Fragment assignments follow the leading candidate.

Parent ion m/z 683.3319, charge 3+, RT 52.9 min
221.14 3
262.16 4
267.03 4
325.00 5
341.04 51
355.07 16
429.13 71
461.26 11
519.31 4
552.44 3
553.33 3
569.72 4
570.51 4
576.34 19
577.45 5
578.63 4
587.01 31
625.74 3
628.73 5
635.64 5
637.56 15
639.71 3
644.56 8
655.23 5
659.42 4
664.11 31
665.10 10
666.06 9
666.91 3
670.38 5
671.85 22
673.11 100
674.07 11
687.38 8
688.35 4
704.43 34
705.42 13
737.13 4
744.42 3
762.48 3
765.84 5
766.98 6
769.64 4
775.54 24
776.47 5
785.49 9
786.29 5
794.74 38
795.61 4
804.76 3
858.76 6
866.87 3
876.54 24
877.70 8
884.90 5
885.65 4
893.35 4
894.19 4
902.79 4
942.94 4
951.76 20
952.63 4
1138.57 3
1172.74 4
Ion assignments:
  519.31 y5
  576.34 y6
  775.54 y8
  876.54 y9
  552.44 y11²⁺
  644.56 y13²⁺
  794.74 y16²⁺
  858.76 y17²⁺
  894.19 y18²⁺
  262.16 b2
  461.26 b4
  587.01 b11²⁺
  637.56 b12²⁺
  737.13 b14²⁺
  951.76 b19²⁺
  785.49 y16-H2O²⁺
  744.42 b7-NH3
  664.11 b13-H2O²⁺ or y14-H2O²⁺
  673.11 y14²⁺ or b13²⁺
  687.38 b6-NH3 or y7-NH3
  704.43 y7 or b6
  577.45 y6 isotope
  776.47 y8 isotope
  877.70 y9 isotope
Best candidate: FNAQGWGPSNLTAQGDSAVK (confidence 99%)
Molecular formula: C89H134N26O30
Monoisotopic mass: 2046.9759 Da
Precursor error: -1.0 ppm
Explained intensity: 56%
Backbone bonds with an ion: 10 of 19
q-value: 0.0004
Protein: Arabinogalactan oligomer / maltooligosaccharide transport system substrate-binding protein (SAMN02745229_03142, A0A1M6BE07)
Precursor neutral mass: 2046.974 Da

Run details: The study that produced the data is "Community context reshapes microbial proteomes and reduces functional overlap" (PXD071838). The peptides come from proteins digested with trypsin. Fragmentation by CID. Low-resolution MS/MS; allow 0.5 m/z on fragment masses.